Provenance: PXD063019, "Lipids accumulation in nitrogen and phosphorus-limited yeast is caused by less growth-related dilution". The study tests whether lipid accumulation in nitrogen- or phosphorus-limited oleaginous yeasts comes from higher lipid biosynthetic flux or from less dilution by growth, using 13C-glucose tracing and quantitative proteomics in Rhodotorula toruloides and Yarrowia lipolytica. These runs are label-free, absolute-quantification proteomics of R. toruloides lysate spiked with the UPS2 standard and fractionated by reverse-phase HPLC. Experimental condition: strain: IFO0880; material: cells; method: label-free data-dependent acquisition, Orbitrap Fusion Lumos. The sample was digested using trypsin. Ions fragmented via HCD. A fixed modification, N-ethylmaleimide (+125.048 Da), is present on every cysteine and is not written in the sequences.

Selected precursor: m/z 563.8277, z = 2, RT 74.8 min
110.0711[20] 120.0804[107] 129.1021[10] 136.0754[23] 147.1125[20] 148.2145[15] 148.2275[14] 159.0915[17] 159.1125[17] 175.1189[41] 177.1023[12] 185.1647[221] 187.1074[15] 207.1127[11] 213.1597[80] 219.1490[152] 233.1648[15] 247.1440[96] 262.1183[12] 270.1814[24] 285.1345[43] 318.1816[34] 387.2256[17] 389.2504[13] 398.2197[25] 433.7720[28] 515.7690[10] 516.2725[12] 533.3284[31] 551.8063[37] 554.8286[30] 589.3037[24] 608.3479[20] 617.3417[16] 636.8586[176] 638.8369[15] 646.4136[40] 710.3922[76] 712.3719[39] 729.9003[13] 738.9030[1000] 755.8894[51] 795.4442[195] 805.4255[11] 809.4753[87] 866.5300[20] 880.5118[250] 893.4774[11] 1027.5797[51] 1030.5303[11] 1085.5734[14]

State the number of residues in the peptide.
10 residues long.

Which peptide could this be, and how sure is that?
VFAYLSSVLK
Assignment confidence: firm, 99%
Lower-ranked matches: none in contention

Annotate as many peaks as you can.
120.08 is F immonium, 129.10 is y1-H2O, 136.08 is Y immonium, 147.11 is y1, 219.15 is a2, 247.14 is b2, 318.18 is b3, 387.23 is internal-LSSV, 533.33 is y5, 554.83 is precursor-H2O++, 646.41 is y6, 809.48 is y7, 880.51 is y8, 1027.58 is y9

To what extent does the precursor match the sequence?
The mass error is -2.3 ppm, as the calculated m/z is 563.8290.